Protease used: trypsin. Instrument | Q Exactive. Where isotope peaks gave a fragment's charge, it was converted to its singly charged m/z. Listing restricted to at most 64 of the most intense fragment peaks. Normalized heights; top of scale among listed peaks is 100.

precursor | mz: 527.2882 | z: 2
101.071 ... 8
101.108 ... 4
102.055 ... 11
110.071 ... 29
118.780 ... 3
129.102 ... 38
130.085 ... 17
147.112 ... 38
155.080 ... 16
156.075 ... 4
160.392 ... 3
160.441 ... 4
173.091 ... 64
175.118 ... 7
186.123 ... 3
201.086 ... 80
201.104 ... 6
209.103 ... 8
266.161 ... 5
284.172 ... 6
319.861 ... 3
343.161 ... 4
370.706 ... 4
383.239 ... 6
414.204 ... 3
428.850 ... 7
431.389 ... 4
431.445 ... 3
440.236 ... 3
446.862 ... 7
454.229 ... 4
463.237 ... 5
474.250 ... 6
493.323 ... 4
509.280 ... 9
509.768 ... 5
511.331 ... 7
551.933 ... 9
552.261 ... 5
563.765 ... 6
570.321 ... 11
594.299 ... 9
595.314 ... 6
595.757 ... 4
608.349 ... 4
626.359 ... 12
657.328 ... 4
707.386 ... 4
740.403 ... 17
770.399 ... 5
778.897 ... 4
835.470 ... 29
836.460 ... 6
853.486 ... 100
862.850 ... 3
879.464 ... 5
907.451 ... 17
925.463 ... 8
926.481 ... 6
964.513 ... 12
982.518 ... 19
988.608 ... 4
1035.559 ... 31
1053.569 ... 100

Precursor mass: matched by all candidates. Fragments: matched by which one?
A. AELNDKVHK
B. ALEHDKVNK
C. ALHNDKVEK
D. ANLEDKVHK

AELNDKVHK, listed as A. The counts of b and y ions that match are 13 for A, 6 for B, 4 for C and 9 for D.

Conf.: near certain
Labelled peaks:
  147.112 y1
  284.172 y2
  383.239 y3
  511.331 y4
  626.359 y5
  740.403 y6
  370.706 y6^2
  853.486 y7
  982.518 y8
  201.086 b2
  770.399 b7
  907.451 b8
  454.229 b8^2
  129.102 y1-H2O
  130.085 y1-NH3
  266.161 y2-H2O
  493.323 y4-H2O
  608.349 y5-H2O
  835.470 y7-H2O
  836.460 y7-NH3
  964.513 y8-H2O
  173.091 a2
  879.464 a8
  1053.569 prec
  343.161 internal LND
  101.108 K immonium
  102.055 E immonium
  110.071 H immonium